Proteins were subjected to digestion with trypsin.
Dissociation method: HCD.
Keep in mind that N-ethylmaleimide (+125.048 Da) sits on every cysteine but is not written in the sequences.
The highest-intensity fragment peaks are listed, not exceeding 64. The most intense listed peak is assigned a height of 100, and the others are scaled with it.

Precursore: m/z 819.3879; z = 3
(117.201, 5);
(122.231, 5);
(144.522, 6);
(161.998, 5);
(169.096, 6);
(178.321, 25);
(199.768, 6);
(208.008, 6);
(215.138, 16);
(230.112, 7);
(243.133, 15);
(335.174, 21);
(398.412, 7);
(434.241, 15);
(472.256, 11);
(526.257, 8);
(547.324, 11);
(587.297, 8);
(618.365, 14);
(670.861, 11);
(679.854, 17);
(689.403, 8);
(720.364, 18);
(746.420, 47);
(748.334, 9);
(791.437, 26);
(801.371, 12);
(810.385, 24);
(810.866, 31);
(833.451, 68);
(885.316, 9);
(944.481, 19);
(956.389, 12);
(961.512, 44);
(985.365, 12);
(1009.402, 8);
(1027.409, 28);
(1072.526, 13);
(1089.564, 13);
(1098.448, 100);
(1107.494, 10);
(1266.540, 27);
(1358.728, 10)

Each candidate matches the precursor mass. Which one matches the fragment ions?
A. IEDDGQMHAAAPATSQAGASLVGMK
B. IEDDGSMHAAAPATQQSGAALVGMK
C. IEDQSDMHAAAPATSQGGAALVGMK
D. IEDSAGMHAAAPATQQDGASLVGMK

IEDDGSMHAAAPATQQSGAALVGMK, listed as B. Tally of matched b and y ions: 7 for A, 16 for B, 13 for C and 4 for D.

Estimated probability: 0.99
Peak assignments:
mz,ion
169.10,int. AP
215.14,a2
230.11,int. TQ
243.13,b2
335.17,y3
434.24,y4
472.26,y10-H2O++
526.26,int. PATQQ
547.32,y5
587.30,y12-NH3++
618.37,y6
670.86,y14-H2O++
679.85,y14++
689.40,y7
746.42,y8
748.33,b15++
833.45,y9
944.48,y10-NH3
956.39,b9
961.51,y10
1009.40,b10-H2O
1027.41,b10
1072.53,y11-NH3
1089.56,y11
1098.45,b11
1266.54,b13